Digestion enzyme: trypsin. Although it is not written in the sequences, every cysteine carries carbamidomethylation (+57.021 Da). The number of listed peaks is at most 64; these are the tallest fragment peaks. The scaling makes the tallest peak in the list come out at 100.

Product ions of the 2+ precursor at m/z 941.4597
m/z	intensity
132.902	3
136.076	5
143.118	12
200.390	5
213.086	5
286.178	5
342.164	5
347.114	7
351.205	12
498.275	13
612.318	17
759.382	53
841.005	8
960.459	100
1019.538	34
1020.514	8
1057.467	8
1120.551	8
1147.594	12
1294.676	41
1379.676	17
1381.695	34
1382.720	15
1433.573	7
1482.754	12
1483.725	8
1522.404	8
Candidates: {"AVDNTSFQFLFNFGFK": 0.99}
Modified residues: none | Chemical formula: C91H124N20O24 | Precursor error: -2.6 ppm | Bonds covered: 9 of 15 | Organism: Helicobacter pylori | Precursor neutral mass: 1880.905 Da | Residues whose order the peaks leave open: A1-N4, F9-L10, G14-K16
Assigned peaks:
143.118 a2
351.205 y3
498.275 y4
612.318 y5
759.382 y6
1019.538 y8
1147.594 y9
1294.676 y10
1381.695 y11
1482.754 y12